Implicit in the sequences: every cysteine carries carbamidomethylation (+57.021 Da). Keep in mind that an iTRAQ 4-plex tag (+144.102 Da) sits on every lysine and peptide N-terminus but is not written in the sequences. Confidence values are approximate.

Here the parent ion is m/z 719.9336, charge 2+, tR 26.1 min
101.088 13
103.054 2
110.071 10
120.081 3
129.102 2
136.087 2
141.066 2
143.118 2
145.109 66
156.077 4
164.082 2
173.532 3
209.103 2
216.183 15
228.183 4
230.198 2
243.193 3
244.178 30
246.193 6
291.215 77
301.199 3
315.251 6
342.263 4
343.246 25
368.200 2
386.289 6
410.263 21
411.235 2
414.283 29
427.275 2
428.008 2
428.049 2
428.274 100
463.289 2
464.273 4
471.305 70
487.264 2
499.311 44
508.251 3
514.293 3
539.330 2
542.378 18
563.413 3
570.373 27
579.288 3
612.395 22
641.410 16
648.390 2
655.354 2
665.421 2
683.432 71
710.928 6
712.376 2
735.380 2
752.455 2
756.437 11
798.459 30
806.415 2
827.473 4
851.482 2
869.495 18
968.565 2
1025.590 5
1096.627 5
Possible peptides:
1. ALGSLPSGLAHK	0.90
Molecular formula: C59[13C]6H111N17[15N]2O17
Precursor mass error: -1.4 ppm
Bonds covered: 4 of 11
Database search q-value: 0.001
From protein: Zinc finger protein 648 (ZNF648, Q5T619)
Protein positions: 122-133
Protein's organism: Homo sapiens
Stretches of unproven order: A1-G8
What each peak is: 428.274 -> y2; 291.215 -> y1; 145.109 -> whole tag; 499.311 -> y3; 612.395 -> y4; 410.263 -> y2-H2O; 110.071 -> imm. H; 710.928 -> prec-H2O 2+; 827.473 -> b8; 209.103 -> internal AH

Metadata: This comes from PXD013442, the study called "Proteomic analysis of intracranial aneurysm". The sample is from Homo sapiens. Recorded for this sample: material: brain vessel tissue; groups in itraq mix: control and three intracranial aneurysm subgroups (pooled). Cleaved with trypsin. Tandem mass spectra were obtained on LTQ Orbitrap by means of HCD fragmentation.